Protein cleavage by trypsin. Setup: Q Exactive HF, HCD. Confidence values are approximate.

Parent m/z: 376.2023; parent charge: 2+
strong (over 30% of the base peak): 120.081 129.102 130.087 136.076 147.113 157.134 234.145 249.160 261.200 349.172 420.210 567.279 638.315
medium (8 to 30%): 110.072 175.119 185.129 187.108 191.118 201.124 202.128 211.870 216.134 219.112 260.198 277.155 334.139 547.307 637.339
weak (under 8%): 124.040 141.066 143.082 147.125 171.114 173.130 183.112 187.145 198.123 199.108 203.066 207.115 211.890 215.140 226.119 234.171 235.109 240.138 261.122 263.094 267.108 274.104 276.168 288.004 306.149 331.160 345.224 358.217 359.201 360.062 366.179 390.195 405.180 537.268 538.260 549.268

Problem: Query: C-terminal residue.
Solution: Lysine, symbol K.

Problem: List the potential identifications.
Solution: LAFADSK (near certain)

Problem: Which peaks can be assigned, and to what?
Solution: 120.081 [imm F], 129.102 [y1-H2O], 130.087 [y1-NH3], 147.113 [y1], 157.134 [a2], 185.129 [b2], 191.118 [int AF-CO], 203.066 [int DS], 216.134 [y2-H2O], 219.112 [int AF], 234.145 [y2], 274.104 [int ADS], 331.160 [y3-H2O], 334.139 [int FAD], 349.172 [y3], 405.180 [int AFAD], 420.210 [y4], 549.268 [y5-H2O], 567.279 [y5], 638.315 [y6]

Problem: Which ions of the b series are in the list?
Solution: b2.